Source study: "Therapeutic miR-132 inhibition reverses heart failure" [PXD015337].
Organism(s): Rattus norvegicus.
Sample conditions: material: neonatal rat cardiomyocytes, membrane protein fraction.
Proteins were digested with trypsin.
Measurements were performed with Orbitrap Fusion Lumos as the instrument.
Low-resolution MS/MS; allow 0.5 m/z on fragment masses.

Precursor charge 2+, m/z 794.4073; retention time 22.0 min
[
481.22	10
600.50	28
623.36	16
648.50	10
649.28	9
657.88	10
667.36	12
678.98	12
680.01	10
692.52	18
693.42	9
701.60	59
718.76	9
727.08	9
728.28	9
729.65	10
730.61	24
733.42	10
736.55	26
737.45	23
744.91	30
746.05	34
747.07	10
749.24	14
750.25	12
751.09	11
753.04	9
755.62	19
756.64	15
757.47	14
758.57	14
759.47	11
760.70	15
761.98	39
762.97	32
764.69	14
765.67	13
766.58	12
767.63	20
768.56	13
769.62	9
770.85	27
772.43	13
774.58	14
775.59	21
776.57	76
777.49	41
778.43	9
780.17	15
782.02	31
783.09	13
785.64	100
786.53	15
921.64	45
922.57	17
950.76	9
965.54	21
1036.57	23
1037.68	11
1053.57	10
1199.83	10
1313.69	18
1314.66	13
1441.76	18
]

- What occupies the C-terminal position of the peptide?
  K (lysine).

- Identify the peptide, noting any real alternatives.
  {"SVSDYDGKLSNFKK": 0.99}

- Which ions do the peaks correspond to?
  p-H2O^2+ (785.64); y12^2+ (701.60); y8 (921.64); y10^2+ (600.50); y6 (736.55); y9 (1036.57); b9 (965.54); b12 (1313.69); b13 (1441.76); y8 13C (922.57); y5 (623.36); b6 (667.36); y9 13C (1037.68); y10 (1199.83)

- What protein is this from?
  Protein disulfide-isomerase (P4hb, P04785), residues 266 to 279.

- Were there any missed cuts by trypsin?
  The peptide has 2, after K8 and K13.

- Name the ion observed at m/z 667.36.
  m/z 667.36: b6, the first 6 residues (SVSDYD), charge 1+.

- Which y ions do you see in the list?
  y5, y6, y8, y9, y10 and y12.